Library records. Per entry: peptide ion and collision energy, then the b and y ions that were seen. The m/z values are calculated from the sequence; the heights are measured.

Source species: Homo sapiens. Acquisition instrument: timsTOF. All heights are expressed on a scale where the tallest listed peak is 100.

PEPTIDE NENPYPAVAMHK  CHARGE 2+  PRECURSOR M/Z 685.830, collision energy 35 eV
358.136/35 [b3]  415.212/27 [y3]
455.188/28 [b4]  656.355/45 [y6]
753.408/100 [y7]  885.410/40 [b8]
916.471/38 [y8]  1013.524/7 [y9]

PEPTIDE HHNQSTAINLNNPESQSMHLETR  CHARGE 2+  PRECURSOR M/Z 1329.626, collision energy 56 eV
276.167/16 [y2]  389.168/43 [b3]
517.227/92 [b4]  776.343/100 [b7]
786.393/70 [y6]  1001.483/31 [y8]
1003.470/25 [b9]  1088.515/55 [y9]
1116.554/41 [b10]  1344.640/23 [b12]
1655.781/22 [y14]

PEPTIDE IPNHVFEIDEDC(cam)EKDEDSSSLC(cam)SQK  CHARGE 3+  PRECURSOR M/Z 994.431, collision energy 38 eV
522.234/100 [y4]  561.314/49 [b5]
896.414/54 [y8]  1043.439/53 [b17^2]
1137.455/90 [y19^2]  1255.511/44 [y11]

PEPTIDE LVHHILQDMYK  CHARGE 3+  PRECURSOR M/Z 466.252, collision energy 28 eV
310.176/51 [y2]  350.219/43 [b3]
441.217/17 [y3]  478.769/57 [b8^2]
487.278/82 [b4]  524.268/80 [y8^2]
556.244/95 [y4]  592.798/41 [y9^2]
600.362/34 [b5]  642.332/52 [y10^2]
684.302/29 [y5]  713.446/69 [b6]
797.386/62 [y6]  841.504/21 [b7]
910.470/100 [y7]  956.531/48 [b8]
1047.529/30 [y8]

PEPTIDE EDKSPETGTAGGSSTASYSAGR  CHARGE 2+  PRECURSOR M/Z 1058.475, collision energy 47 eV
390.210/41 [y4]  460.204/66 [b4]
640.305/66 [y6]  686.299/56 [b6]
711.342/40 [y7]  787.347/74 [b7]
844.368/45 [b8]  899.422/26 [y9]
1100.497/100 [y12]  1171.534/70 [y13]

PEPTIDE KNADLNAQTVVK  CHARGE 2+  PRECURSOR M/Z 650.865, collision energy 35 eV
574.356/35 [y5]  645.393/100 [y6]
656.336/45 [b6]  727.373/67 [b7]
759.436/71 [y7]  855.432/25 [b8]
956.480/51 [b9]  987.547/55 [y9]
1055.548/58 [b10]  1058.584/48 [y10]
1154.616/38 [b11]  1172.627/60 [y11]

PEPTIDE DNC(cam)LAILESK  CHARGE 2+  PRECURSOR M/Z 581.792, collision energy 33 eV
234.145/43 [y2]  363.187/62 [y3]
390.108/52 [b3]  476.271/69 [y4]
503.192/46 [b4]  589.356/81 [y5]
660.393/100 [y6]  773.477/27 [y7]
933.507/40 [y8]

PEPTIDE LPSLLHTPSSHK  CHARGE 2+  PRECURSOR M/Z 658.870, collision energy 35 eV
211.144/55 [b2]  298.176/76 [b3]
411.260/100 [b4]  555.289/76 [y5]
656.336/44 [y6]  661.403/51 [b6]
762.451/96 [b7]  793.395/51 [y7]
906.479/55 [y8]  1106.595/39 [y10]
1203.648/19 [y11]

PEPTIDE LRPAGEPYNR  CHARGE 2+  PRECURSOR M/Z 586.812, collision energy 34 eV
452.225/83 [y3]  495.304/40 [b5]
678.321/57 [y5]  721.399/54 [b7]
735.342/41 [y6]  903.432/100 [y8]
1059.533/22 [y9]

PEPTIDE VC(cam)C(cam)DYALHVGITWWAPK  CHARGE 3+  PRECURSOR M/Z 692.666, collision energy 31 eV
244.166/86 [y2]  597.825/100 [y10^2]
771.417/52 [y13^2]  788.409/39 [y6]
908.946/89 [y15^2]  958.515/64 [y8]
988.961/29 [y16^2]  1019.407/33 [b8]
1057.583/60 [y9]  1307.726/69 [y11]